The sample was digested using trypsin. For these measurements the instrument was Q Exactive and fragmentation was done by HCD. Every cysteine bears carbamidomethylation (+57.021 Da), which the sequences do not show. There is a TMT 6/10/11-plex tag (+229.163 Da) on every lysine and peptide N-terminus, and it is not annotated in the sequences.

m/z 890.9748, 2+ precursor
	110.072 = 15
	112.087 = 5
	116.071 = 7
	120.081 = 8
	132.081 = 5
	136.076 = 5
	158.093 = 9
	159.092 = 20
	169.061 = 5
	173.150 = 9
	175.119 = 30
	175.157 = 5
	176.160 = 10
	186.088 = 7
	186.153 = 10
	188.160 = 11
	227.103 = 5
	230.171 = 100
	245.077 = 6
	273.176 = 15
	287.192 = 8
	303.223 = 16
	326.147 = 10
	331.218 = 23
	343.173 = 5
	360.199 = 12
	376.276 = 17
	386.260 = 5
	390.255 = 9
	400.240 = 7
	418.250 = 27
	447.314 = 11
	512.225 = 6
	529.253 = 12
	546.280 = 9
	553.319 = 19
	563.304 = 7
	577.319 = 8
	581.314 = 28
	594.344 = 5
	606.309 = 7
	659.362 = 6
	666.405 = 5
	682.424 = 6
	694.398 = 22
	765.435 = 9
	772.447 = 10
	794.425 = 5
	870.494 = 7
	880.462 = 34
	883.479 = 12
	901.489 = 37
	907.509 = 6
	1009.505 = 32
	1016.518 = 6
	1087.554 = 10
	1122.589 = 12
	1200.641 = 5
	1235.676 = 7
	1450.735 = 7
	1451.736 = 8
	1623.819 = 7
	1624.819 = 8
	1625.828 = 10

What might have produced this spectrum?
* TSYLADEILWGQR (prob. 99%)

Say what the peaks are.
mz,ion
112.087,immonium R-17
136.076,immonium Y
158.093,y_1-17
159.092,immonium W
175.119,y_1
186.088,internal GQ
230.171,intact tag
245.077,internal DE
303.223,a_1
331.218,b_1
343.173,y_3-17
360.199,y_3
390.255,a_2
400.240,b_2-18
418.250,b_2
529.253,y_4-17
546.280,y_4
553.319,a_3
563.304,b_3-18
581.314,b_3
659.362,y_5
666.405,a_4
694.398,b_4
765.435,b_5
772.447,y_6
880.462,b_6
883.479,y_7-18
901.489,y_7
1009.505,b_7
1016.518,y_8
1087.554,y_9
1122.589,b_8
1200.641,y_10
1235.676,b_9
1450.735,y_12
1451.736,y_12 isotope

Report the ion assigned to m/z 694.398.
m/z 694.398 is due to b_4, that is, the first 4 residues (TSYL), charge 1+.

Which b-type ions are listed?
b1, b2, b3, b4, b5, b6, b7, b8 and b9.

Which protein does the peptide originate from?
ATP-sensitive inward rectifier potassium channel 11 (Kcnj11, Q61743), residues 302 to 314.

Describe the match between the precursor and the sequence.
The expected m/z is 890.9752, making the error -0.4 ppm.